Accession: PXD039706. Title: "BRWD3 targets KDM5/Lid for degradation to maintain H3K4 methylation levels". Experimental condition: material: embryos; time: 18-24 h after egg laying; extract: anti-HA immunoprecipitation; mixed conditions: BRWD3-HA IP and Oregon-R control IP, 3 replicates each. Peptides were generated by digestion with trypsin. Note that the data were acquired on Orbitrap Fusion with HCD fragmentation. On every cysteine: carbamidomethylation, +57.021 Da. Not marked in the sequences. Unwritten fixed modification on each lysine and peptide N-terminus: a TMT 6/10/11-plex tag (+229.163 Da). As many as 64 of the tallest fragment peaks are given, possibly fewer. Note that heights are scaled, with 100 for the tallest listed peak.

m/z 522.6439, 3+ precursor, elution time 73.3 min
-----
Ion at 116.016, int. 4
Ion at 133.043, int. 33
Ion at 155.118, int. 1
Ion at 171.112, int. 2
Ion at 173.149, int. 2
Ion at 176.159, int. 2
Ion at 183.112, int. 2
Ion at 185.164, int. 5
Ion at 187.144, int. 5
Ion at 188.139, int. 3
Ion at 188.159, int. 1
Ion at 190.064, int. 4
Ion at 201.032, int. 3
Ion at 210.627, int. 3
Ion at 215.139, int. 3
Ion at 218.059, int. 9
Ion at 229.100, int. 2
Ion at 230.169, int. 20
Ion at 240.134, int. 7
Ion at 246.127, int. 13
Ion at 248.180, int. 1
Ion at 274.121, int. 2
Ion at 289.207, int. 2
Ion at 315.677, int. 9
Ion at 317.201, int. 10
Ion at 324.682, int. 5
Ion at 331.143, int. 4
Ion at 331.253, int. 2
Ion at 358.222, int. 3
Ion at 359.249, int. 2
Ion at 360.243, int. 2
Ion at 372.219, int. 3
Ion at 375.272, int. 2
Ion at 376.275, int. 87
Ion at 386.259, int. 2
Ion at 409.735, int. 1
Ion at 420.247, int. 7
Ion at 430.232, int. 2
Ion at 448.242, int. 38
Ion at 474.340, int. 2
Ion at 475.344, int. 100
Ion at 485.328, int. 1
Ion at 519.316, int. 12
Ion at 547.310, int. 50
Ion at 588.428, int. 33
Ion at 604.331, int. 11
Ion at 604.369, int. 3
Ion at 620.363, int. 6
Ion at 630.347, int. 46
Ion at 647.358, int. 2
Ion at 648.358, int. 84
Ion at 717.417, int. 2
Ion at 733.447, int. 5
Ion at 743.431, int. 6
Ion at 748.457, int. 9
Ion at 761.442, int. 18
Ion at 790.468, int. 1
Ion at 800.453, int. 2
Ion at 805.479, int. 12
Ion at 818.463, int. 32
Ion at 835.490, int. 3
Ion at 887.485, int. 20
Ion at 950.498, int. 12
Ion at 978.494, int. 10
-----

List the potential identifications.
SMVTLGCLVK (confidence 99%)

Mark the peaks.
{"y_1+": 376.275, "y_2+": 475.344, "y_3+": 588.428, "y_4+": 748.457, "y_5+": 805.479, "b_1+": 317.201, "b_2+": 448.242, "b_3+": 547.310, "b_4+": 648.358, "b_5+": 761.442, "b_6+": 818.463, "b_7+": 978.494, "y_1-NH3+": 359.249, "b_2-H2O+": 430.232, "b_4-H2O+": 630.347, "b_5-H2O+": 743.431, "b_6-H2O+": 800.453, "a_1+": 289.207, "a_2+": 420.247, "a_3+": 519.316, "a_4+": 620.363, "a_5+": 733.447, "a_6+": 790.468, "a_7+": 950.498, "LG internal": 171.112, "TL-CO internal": 187.144, "GC-CO internal": 190.064, "TL internal": 215.139, "GC internal": 218.059, "CL-CO internal": 246.127, "CL internal": 274.121, "LGC internal": 331.143, "immonium C(cam)": 133.043, "cleaved tag": 230.169}